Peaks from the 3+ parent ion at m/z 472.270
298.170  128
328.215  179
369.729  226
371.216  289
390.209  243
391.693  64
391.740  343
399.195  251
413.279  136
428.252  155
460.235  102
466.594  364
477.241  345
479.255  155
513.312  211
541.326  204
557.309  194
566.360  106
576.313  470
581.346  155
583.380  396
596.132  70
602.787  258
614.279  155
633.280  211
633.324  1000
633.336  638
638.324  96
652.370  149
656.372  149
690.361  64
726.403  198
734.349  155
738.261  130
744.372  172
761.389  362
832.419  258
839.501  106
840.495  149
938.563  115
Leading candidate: VKELLAQGVSQSR
Est. probability: 99%
Chemical formula: C60H107N19O20; Calculated monoisotopic mass: 1413.7940 Da; Matched intensity: 45%; Bond coverage: 6 of 12; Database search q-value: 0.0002
Peak identities: 633.336 -> y6, 576.313 -> y5, 583.380 -> b5, 466.594 -> prec-NH3^3, 761.389 -> y7, 477.241 -> y4, 391.740 -> b7^2, 832.419 -> y8, 390.209 -> y3, 513.312 -> b10^2, 744.372 -> y7-NH3, 938.563 -> b9, 566.360 -> b5-NH3, 839.501 -> b8

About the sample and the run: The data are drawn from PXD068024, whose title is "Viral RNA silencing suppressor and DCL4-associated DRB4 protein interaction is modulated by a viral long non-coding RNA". organism=Nicotiana benthamiana. The proteins had been digested by trypsin.